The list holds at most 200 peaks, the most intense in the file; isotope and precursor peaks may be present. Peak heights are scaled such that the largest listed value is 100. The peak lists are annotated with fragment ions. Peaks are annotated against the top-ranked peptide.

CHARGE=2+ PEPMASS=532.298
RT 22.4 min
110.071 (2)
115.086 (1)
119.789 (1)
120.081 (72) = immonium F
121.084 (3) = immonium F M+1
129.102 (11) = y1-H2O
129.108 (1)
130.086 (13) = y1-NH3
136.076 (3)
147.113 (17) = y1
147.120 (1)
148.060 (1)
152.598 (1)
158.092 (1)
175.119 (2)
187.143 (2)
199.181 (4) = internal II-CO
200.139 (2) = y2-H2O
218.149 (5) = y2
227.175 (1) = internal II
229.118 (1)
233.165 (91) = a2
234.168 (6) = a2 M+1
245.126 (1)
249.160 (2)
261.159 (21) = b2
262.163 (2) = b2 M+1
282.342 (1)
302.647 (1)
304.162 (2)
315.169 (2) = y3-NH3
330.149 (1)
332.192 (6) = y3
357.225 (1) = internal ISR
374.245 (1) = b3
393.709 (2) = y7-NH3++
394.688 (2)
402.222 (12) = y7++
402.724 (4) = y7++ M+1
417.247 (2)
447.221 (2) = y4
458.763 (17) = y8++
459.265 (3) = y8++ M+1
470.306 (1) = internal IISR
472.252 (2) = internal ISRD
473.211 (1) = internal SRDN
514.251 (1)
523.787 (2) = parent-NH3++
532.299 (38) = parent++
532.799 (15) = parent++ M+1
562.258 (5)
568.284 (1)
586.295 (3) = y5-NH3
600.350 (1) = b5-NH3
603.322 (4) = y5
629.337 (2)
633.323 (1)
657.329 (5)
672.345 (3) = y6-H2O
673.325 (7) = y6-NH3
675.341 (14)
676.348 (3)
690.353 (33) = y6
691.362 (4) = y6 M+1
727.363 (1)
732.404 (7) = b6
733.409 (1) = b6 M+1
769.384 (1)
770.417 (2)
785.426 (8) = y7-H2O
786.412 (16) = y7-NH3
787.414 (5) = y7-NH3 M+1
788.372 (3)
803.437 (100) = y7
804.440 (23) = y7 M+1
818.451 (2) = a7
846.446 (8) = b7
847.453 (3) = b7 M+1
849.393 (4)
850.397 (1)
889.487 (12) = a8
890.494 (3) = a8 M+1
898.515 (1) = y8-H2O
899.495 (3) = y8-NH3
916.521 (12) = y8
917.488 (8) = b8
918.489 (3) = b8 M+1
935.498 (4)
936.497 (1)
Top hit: FIISRDNAK, probability 0.99
Mods: none | Calculated mass: 1062.5822 Da | Explained intensity: 89%

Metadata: The sample originates from Homo sapiens. Sample conditions: material: B cell receptor immunoglobulin (gel band); isotype: IgM. The peptides result from digestion with trypsin. Note that the instrument was Orbitrap Exploris 480.